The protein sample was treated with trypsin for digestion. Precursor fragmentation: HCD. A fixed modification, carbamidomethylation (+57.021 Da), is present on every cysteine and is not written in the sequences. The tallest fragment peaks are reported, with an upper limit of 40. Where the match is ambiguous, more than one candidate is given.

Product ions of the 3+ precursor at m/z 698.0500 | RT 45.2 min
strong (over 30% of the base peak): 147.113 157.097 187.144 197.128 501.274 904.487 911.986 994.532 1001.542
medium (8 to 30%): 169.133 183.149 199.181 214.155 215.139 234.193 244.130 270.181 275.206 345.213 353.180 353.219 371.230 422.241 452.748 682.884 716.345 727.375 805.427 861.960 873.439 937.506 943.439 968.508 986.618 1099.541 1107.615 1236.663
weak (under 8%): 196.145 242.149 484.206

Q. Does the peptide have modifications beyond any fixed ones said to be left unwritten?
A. Yes; carbamylation on the N-terminus.

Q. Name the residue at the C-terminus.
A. K, that is, lysine.

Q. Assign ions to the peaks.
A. 157.097 [b1], 994.532 [y10], 147.113 [y1], 911.986 [y17++], 353.219 [b3-H2O], 270.181 [b2], 1107.615 [y11], 1236.663 [y12], 371.230 [b3], 682.884 [y13++], 275.206 [y2], 937.506 [y9], 968.508 [y18++]

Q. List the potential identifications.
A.
* [Carbamyl]-LLTLEDKELGSGNFGTVKK - almost certain, 99%

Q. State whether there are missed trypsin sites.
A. Yes: after K7 and K18 (2 in all).

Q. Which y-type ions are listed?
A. y1, y2, y9, y10, y11, y12, y13, y17 and y18.

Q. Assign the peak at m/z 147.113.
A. m/z 147.113: y1, the last residue (K), charge 1+.

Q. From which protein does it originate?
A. Tyrosine-protein kinase SYK (SYK, P43405), residues 369 to 387.